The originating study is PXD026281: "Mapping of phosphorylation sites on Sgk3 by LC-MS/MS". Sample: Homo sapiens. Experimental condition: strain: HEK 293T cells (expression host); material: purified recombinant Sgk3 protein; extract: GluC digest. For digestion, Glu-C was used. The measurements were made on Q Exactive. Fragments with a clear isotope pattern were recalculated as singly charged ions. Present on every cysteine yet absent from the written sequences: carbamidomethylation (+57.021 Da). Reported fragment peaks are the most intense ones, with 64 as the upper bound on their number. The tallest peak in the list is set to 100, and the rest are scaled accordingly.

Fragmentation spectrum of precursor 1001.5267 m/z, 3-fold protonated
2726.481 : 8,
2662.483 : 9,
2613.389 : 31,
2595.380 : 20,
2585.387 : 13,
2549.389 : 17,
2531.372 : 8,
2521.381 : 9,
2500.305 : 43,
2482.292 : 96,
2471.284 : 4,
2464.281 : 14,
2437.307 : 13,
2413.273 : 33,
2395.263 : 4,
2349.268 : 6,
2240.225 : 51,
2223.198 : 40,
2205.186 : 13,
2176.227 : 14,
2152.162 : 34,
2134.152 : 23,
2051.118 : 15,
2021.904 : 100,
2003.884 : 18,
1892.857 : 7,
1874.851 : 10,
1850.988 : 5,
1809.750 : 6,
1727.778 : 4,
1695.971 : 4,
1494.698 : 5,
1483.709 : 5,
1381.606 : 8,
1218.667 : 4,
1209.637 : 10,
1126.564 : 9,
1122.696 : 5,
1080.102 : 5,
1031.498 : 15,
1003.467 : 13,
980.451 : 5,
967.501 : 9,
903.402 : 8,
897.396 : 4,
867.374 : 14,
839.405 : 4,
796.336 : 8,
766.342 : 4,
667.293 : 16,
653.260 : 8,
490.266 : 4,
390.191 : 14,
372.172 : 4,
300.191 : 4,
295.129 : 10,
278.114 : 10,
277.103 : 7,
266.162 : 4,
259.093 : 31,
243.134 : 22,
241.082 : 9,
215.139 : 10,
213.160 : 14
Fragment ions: y_2 +EE 277.103; y_3 +L 390.191; b_5 653.260; b_6 +L 766.342; b_7 +H 903.402; b_8 +K 1031.498; b_16 1850.988; b_18 +SL 2051.118; b_19 +T 2152.162; b_20 +A 2223.198; b_21 +W[+3.9949] 2413.273; b_22 +S 2500.305; b_23 +I 2613.389; b_24 +L 2726.481; y_2-H2O 259.093; b_7-CH4SO 839.405; b_8-CH4SO 967.501; b_19-H2O 2134.152; b_20-H2O 2205.186; b_21-CH4SO 2349.268; b_21-H2O 2395.263; b_22-H2O 2482.292; b_23-CH4SO 2549.389; b_23-H2O 2595.380; b_24-CH4SO 2662.483; a_23 2585.387; int LT 215.139; int LE 243.134; int HK 266.162; int W[+3.9949]S 278.114; int VSL 300.191
Candidates, best first:
1. M[+15.9949]YDNILHKPLSLRPGVSLTAW[+3.9949]SILEE: long shot
Precursor neutral mass: 3001.558 Da